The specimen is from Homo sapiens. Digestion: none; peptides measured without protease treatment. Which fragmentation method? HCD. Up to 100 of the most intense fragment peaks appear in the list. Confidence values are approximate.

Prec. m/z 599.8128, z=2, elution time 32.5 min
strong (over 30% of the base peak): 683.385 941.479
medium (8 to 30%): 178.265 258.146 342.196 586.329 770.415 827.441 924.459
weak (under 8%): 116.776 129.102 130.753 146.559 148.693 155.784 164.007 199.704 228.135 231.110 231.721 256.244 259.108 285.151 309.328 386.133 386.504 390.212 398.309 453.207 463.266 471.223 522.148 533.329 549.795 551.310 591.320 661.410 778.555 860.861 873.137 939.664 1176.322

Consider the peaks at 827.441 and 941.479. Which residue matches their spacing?
The match is asparagine (N): gap 114.038, residue mass 114.043.

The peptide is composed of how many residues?
Peptide length = 12 residues.

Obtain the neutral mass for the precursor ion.
Neutral mass: 1197.611 Da; formula: (m/z − 1.00728) × 2.

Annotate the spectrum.
228.135,internal IN
258.146,b3
342.196,y6++
390.212,y3
586.329,y5
683.385,y6
770.415,y7
827.441,y8
924.459,y9-NH3
941.479,y9

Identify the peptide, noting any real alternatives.
SGINGSPPVSQR
Confidence: firm
Runners-up: none found

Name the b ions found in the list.
b3.

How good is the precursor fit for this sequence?
That is an error of +0.7 ppm, since the calculated m/z is 599.8124.

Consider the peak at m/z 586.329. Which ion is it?
Ion y5 is the peak at m/z 586.329: the last 5 residues (PVSQR), charge 1+.

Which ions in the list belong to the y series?
y3, y5, y6, y7, y8 and y9.